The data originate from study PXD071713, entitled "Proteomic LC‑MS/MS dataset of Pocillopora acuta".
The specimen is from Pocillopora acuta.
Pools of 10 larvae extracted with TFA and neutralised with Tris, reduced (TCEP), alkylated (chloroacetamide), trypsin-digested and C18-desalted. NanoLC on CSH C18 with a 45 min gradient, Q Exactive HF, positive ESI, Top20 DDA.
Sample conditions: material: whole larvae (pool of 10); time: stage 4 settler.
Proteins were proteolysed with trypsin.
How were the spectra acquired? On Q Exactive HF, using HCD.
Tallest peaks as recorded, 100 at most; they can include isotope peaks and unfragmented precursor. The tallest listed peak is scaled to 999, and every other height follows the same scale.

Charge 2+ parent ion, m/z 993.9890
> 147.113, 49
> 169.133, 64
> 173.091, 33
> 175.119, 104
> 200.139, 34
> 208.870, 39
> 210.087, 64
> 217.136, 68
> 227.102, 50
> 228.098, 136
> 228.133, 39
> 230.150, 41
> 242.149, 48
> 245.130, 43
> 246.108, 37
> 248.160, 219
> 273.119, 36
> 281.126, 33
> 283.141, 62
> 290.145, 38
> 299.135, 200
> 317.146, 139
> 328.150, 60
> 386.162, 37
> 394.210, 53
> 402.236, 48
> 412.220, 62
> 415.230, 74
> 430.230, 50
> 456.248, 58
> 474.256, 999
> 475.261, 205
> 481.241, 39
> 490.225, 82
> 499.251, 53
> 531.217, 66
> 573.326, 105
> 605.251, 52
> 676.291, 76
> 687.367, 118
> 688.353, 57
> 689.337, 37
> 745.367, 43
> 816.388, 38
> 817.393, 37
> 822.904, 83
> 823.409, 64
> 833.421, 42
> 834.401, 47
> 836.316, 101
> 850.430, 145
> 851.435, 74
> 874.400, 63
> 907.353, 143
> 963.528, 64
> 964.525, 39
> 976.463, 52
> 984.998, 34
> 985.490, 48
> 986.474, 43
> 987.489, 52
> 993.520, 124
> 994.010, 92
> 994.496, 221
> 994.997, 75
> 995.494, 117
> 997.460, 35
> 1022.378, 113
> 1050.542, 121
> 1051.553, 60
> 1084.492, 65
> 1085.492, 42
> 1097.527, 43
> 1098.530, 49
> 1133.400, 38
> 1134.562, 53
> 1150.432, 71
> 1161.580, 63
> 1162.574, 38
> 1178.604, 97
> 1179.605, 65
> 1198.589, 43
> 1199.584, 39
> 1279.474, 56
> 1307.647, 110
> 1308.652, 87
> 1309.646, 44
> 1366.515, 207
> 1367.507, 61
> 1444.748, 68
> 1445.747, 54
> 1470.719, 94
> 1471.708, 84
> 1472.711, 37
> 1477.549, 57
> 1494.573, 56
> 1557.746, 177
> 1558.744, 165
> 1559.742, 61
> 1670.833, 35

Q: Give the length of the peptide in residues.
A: Number of residues: 18.

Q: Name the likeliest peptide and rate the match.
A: GSTALSYEQSLYNVPETK
Confidence: 0.99

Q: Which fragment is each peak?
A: 147.113 (y1); 173.091 (int(TA)); 227.102 (int(PE)); 228.098 (b3-18); 230.150 (y2-18); 246.108 (b3); 248.160 (y2); 299.135 (b4-18); 317.146 (b4); 328.150 (int(PET)); 402.236 (a5); 412.220 (b5-18); 430.230 (b5); 456.248 (y4-18); 474.256 (y4); 475.261 (y4 M+1); 499.251 (b6-18); 573.326 (y5); 687.367 (y6); 850.430 (y7); 851.435 (y7 M+1); 1050.542 (y9); 1051.553 (y9 M+1); 1161.580 (y10-17); 1162.574 (y10-17 M+1); 1178.604 (y10); 1179.605 (y10 M+1); 1307.647 (y11); 1308.652 (y11 M+1); 1309.646 (y11 M+2); 1470.719 (y12); 1557.746 (y13); 1558.744 (y13 M+1); 1559.742 (y13 M+2); 1670.833 (y14)

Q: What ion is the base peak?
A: The peak at m/z 474.256 comes from y4, that is, the last 4 residues (PETK), charge 1+.

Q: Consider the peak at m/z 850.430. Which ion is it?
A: At m/z 850.430: y7, corresponding to the last 7 residues (YNVPETK), charge 1+.

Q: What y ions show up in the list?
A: y1, y2, y4, y5, y6, y7, y9, y10, y11, y12, y13 and y14.

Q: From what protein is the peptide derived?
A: Mitochondrial-processing peptidase subunit beta (pdam_00016064, A0A3M6TVL9, Pocillopora damicornis), residues 38 to 55.